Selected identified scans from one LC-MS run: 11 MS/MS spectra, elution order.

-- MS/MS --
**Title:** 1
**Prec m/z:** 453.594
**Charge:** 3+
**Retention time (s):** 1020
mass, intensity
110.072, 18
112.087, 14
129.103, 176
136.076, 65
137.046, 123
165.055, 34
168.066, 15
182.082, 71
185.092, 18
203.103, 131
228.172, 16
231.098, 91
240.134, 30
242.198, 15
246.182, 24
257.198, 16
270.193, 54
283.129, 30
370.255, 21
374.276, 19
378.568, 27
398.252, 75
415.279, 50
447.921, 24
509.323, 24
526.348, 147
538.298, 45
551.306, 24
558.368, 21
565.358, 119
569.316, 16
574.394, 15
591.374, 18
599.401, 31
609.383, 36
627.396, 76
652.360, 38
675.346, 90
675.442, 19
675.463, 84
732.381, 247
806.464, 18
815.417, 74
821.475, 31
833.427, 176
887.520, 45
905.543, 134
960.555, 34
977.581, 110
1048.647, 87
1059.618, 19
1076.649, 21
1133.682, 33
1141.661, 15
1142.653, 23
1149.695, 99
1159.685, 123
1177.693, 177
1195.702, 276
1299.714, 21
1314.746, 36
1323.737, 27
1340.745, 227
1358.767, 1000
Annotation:
- y1 +Y, 182.082
- y2 +T, 283.129
- y4 +RV, 538.298
- y6 +GH, 732.381
- y7 +T, 833.427
- b2 +RL, 270.193
- b3 +Q, 398.252
- b4 +K, 526.348
- b5 +T, 627.396
- b7 +GH, 821.475
- b8 +R, 977.581
- b9 +V, 1076.649
- b10 +T, 1177.693
- y7-H2O, 815.417
- b4-NH3, 509.323
- b5-H2O, 609.383
- b8-NH3, 960.555
- b9-NH3, 1059.618
- b10-H2O, 1159.685
- a2, 242.198
- a3, 370.255
- a5, 599.401
- a9, 1048.647
- a10, 1149.695
- parent-NH3+++, 447.921
- parent, 1358.767
- H immonium, 110.072
- R-NH3 immonium, 112.087
- Y immonium, 136.076
Candidate sequences:
- RLQKTGHRVTY	99%
Modifications: none; Formula: C59H99N21O16; Calculated monoisotopic mass: 1357.7579 Da; Order not fixed by the main ion series: R1-L2, G6-H7

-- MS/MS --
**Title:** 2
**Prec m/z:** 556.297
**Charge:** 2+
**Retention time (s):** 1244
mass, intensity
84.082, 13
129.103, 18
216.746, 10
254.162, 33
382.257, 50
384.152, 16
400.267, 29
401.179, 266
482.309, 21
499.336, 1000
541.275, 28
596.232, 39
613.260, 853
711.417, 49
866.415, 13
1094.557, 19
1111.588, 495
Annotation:
- y4, 499.336
- y6 +PD, 711.417
- b3 +RED, 401.179
- b5 +PD, 613.260
- b7 +PR, 866.415
- y4-NH3, 482.309
- b3-NH3, 384.152
- b5-NH3, 596.232
- parent, 1111.588
- internal PR, 254.162
- internal PRK, 382.257
- K-NH3 immonium, 84.082
Candidate sequences:
- REDPDPRKV	90%
Modifications: none; Formula: C46H78N16O16; Calculated monoisotopic mass: 1110.5782 Da; Order not fixed by the main ion series: R1-D3, P4-D5, P6-R7, K8-V9

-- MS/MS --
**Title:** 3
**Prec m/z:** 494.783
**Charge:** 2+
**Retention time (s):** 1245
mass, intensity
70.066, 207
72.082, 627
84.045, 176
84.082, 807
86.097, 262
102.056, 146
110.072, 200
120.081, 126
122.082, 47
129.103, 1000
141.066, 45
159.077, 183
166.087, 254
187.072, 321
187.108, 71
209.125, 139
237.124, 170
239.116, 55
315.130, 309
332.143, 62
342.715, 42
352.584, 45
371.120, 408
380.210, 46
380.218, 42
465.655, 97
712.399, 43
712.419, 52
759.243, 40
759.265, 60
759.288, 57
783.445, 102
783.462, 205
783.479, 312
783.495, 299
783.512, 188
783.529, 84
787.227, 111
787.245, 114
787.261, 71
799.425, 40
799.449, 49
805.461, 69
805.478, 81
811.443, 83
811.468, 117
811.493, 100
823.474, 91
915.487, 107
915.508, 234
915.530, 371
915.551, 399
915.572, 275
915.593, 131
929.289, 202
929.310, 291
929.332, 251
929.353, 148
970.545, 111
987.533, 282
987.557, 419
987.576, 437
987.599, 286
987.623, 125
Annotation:
- y1 +F, 166.087
- y2 +A, 237.124
- y7++, 380.210
- b8, 823.474
- b8-H2O, 805.461
- V immonium, 72.082
- K-NH3 immonium, 84.082
- H immonium, 110.072
- F immonium, 120.081
Candidate sequences:
- KTHTGVKAF	90%
Modifications: none; Formula: C45H73N13O12; Calculated monoisotopic mass: 987.5502 Da; Order not fixed by the main ion series: K1-T2, H3-K7

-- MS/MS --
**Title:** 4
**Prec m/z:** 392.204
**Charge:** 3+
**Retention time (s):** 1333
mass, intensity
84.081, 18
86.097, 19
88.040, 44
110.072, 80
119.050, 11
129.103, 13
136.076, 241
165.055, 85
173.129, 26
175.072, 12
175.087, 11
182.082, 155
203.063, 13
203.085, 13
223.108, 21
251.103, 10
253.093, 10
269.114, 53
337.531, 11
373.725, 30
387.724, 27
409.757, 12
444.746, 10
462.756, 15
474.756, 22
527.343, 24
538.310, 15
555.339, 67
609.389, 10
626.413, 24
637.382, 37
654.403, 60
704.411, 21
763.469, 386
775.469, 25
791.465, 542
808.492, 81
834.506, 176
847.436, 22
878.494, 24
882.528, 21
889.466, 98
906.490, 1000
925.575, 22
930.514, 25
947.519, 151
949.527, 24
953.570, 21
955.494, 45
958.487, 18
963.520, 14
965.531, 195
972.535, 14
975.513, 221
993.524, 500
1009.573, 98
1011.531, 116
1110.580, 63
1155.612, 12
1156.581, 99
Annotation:
- y1 +Y, 182.082
- y2 +S, 269.114
- b4, 555.339
- b5 +V, 654.403
- b6 +H, 791.465
- b7 +D, 906.490
- b8 +S, 993.524
- y2-H2O, 251.103
- b4-NH3, 538.310
- b5-NH3, 637.382
- b6-NH3++, 387.724
- b7-NH3, 889.466
- b7-H2O++, 444.746
- b8-H2O, 975.513
- a4, 527.343
- a5, 626.413
- a6, 763.469
- a7, 878.494
- a8, 965.531
- internal HD, 253.093
- L/I immonium, 86.097
- D immonium, 88.040
- H immonium, 110.072
- Y immonium, 136.076
Candidate sequences:
- RLREVHDSY	99%
Modifications: none; Formula: C50H79N17O16; Calculated monoisotopic mass: 1173.5891 Da; Order not fixed by the main ion series: R1-E4

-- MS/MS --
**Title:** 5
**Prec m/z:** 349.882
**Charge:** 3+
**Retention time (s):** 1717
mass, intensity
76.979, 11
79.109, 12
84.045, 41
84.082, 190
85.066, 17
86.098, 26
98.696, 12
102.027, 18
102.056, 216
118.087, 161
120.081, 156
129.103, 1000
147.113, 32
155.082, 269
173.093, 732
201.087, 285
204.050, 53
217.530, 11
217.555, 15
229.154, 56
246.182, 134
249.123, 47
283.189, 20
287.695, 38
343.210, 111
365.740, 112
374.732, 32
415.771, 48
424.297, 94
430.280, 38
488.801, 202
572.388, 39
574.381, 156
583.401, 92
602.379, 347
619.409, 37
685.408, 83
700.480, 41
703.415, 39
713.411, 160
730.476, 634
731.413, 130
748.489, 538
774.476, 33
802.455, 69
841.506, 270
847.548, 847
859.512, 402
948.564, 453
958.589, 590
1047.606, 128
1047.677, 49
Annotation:
- y1 +V, 118.087
- y2 +K, 246.182
- y5 +RAV, 572.388
- y6 +K, 700.480
- y7 +F, 847.548
- y7+++, 283.189
- y8++ +E, 488.801
- b2 +AE, 201.087
- b7, 802.455
- y2-NH3, 229.154
- y7-NH3++, 415.771
- y8-H2O, 958.589
- a2, 173.093
- E-H2O immonium, 84.045
- K-NH3 immonium, 84.082
- E immonium, 102.056
- F immonium, 120.081
Candidate sequences:
- AEFKRAVKV	99%
Modifications: none; Formula: C48H82N14O12; Calculated monoisotopic mass: 1046.6237 Da; Order not fixed by the main ion series: R5-V7

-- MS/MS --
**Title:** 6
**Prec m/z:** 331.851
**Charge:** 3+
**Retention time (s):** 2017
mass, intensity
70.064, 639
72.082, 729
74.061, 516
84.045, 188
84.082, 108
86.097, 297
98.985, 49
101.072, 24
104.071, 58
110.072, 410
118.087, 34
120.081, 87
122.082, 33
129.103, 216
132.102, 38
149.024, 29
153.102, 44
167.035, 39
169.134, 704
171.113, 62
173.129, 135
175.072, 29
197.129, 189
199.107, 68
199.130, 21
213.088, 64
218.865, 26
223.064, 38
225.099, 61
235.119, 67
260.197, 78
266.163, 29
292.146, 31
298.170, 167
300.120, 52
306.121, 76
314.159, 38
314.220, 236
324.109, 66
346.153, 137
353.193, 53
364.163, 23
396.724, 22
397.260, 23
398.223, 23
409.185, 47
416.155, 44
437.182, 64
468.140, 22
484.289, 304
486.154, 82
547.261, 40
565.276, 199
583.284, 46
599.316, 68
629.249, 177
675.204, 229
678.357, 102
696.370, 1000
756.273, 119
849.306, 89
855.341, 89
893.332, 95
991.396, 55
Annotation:
- y1 +L, 132.102
- y2 +K, 260.197
- y3 +H, 397.260
- y3++, 199.130
- y4 +S, 484.289
- y5 +D, 599.316
- y6 +P, 696.370
- y7++ +V, 398.223
- y8+++ +P, 298.170
- b2 +TP, 199.107
- y6-H2O, 678.357
- a1, 74.061
- a2, 171.113
- internal PV-CO, 169.134
- internal PV, 197.129
- internal PD, 213.088
- internal SH, 225.099
- internal HK, 266.163
- internal PDS, 300.120
- internal SHK, 353.193
- internal PDSH, 437.182
- internal PDSHK, 565.276
- P immonium, 70.064
- V immonium, 72.082
- K-NH3 immonium, 84.082
- L/I immonium, 86.097
- H immonium, 110.072
Candidate sequences:
- TPVPDSHKL	99%
Modifications: none; Formula: C44H72N12O14; Calculated monoisotopic mass: 992.5291 Da; Order not fixed by the main ion series: none

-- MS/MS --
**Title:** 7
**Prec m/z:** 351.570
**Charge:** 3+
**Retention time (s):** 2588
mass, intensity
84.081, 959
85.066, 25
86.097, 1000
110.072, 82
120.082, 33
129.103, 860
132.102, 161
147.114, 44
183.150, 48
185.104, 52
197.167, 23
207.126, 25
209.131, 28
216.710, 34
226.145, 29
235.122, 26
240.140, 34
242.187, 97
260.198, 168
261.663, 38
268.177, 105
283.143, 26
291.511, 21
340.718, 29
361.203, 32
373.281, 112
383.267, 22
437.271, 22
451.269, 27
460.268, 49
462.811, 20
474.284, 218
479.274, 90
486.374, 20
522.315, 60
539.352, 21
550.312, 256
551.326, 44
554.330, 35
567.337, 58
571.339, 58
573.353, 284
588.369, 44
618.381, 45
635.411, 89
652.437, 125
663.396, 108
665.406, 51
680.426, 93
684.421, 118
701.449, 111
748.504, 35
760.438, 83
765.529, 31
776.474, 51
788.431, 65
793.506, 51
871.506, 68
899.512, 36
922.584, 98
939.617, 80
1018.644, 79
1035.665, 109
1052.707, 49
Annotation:
- y1 +L, 132.102
- y2 +K, 260.198
- y3 +L, 373.281
- y4 +I, 486.374
- y8++, 462.811
- b5, 567.337
- b6 +I, 680.426
- b6++, 340.718
- b7 +L, 793.506
- y2-H2O, 242.187
- b2-NH3, 268.177
- b4-NH3, 479.274
- b4-NH3++, 240.140
- b5-NH3, 550.312
- b6-NH3, 663.396
- b7-NH3, 776.474
- internal PNA, 283.143
- K-NH3 immonium, 84.081
- L/I immonium, 86.097
Candidate sequences:
- KRPNAILKL	99%
Modifications: none; Formula: C48H89N15O11; Calculated monoisotopic mass: 1051.6866 Da; Order not fixed by the main ion series: R2-A5

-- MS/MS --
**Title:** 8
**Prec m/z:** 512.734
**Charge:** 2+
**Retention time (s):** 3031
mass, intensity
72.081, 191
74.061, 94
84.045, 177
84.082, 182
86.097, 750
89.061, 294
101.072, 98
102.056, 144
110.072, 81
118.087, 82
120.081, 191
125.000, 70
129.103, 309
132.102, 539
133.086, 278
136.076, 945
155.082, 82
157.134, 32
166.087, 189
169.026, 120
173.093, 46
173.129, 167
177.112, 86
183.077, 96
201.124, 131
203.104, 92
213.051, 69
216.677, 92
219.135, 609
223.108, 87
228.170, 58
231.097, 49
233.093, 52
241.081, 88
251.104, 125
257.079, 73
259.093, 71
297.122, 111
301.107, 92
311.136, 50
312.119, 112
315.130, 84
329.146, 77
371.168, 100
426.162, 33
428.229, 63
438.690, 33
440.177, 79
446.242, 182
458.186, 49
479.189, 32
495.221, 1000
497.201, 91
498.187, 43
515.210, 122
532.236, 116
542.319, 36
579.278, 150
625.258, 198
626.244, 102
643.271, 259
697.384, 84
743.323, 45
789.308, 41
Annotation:
- y1 +L, 132.102
- y2 +S, 219.135
- b3 +QAE, 329.146
- b4 +E, 458.186
- b5 +G, 515.210
- b6 +Q, 643.271
- y2-H2O, 201.124
- b2-NH3, 183.077
- b3-H2O, 311.136
- b3-NH3, 312.119
- b4-H2O, 440.177
- b5-H2O, 497.201
- b5-NH3, 498.187
- b6-H2O, 625.258
- b6-NH3, 626.244
- b7-NH3, 789.308
- a1, 101.072
- internal YS-CO, 223.108
- internal EE-CO, 231.097
- internal YS-H2O, 233.093
- internal EE-H2O, 241.081
- internal YS, 251.104
- internal EE, 259.093
- internal EGQ-H2O, 297.122
- internal EGQ, 315.130
- E-H2O immonium, 84.045
- L/I immonium, 86.097
- E immonium, 102.056
- Y immonium, 136.076
Candidate sequences:
- QAEEGQYSL	99%
Modifications: none; Formula: C43H65N11O18; Calculated monoisotopic mass: 1023.4509 Da; Order not fixed by the main ion series: Q1-E3

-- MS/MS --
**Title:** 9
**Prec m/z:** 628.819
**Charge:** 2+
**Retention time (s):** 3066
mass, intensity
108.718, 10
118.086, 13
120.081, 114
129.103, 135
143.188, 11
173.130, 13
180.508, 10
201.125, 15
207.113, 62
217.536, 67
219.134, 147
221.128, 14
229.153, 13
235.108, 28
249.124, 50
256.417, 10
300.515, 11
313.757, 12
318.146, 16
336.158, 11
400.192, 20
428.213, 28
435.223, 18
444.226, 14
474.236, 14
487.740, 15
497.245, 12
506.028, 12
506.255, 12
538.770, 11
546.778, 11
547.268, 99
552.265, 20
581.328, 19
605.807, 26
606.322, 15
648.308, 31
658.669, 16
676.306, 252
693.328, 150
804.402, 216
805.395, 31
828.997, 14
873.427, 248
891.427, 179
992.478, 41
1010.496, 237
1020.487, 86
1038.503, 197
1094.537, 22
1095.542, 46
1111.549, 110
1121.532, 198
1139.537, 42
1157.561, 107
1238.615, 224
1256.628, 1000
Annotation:
- y1 +V, 118.086
- y2 +T, 219.134
- y5 +KSF, 581.328
- b3 +REN, 400.192
- b4 +F, 547.268
- b5 +E, 676.306
- b6 +K, 804.402
- b7 +S, 891.427
- b8 +F, 1038.503
- b9 +T, 1139.537
- y2-H2O, 201.125
- y4-H2O, 435.223
- b7-H2O, 873.427
- b8-H2O, 1020.487
- b9-H2O, 1121.532
- a5, 648.308
- a9, 1111.549
- parent, 1256.628
- internal SF-CO, 207.113
- internal FT-CO, 221.128
- internal SF, 235.108
- internal FT, 249.124
- F immonium, 120.081
Candidate sequences:
- RENFEKSFTV	99%
Modifications: none; Formula: C56H85N15O18; Calculated monoisotopic mass: 1255.6197 Da; Order not fixed by the main ion series: R1-N3

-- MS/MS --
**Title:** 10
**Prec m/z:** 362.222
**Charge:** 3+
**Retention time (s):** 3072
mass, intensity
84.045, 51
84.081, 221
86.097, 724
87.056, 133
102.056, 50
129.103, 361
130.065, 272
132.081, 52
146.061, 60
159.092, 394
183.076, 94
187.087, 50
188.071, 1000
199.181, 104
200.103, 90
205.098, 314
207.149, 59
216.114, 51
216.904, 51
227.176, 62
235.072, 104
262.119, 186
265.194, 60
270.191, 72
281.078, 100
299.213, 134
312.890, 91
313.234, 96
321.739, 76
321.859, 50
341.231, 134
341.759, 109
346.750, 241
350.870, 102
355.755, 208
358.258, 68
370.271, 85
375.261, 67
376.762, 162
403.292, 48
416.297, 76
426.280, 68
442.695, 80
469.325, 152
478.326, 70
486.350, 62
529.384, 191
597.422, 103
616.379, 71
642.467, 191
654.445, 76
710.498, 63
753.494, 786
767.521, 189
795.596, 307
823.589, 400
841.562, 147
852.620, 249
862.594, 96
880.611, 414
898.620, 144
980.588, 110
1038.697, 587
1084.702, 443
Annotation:
- y3 +RKI, 416.297
- y4 +L, 529.384
- y4++, 265.194
- y5 +L, 642.467
- y5++, 321.739
- y7 +AQ, 841.562
- y6-NH3, 753.494
- a1, 87.056
- E-H2O immonium, 84.045
- K-NH3 immonium, 84.081
- L/I immonium, 86.097
- E immonium, 102.056
Candidate sequences:
- NEAQLLRKI	99%
Modifications: none; Formula: C47H85N15O14; Calculated monoisotopic mass: 1083.6400 Da; Order not fixed by the main ion series: N1-E2, A3-Q4, R7-I9
Looks chimeric with: RLAKKLLGW [z=3] - y1 205.098, y2 262.119, b2 270.191, b3 341.231, b4 469.325, b5 597.422, y5 616.379, b7 823.589, b8 880.611

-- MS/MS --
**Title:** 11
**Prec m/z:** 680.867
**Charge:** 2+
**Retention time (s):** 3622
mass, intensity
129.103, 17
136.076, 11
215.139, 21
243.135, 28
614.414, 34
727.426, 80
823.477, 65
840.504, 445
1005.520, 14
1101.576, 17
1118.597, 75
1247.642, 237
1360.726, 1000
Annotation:
- y5, 614.414
- y7 +PE, 840.504
- y9 +YD, 1118.597
- y10 +E, 1247.642
- b2 +IE, 243.135
- y7-NH3, 823.477
- y9-NH3, 1101.576
- a2, 215.139
- parent, 1360.726
- Y immonium, 136.076
Candidate sequences:
- IEYDPERRLGI	90%
Modifications: none; Formula: C60H97N17O19; Calculated monoisotopic mass: 1359.7147 Da; Order not fixed by the main ion series: Y3-D4, P5-E6, R7-I11

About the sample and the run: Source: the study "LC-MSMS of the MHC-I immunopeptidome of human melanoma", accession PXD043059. Biological source: Homo sapiens. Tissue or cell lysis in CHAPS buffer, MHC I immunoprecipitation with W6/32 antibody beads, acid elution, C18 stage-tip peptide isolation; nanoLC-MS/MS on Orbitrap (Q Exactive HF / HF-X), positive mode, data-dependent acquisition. Sample details: extract: MHC class I immunoprecipitated peptides. Undigested sample; no protease applied.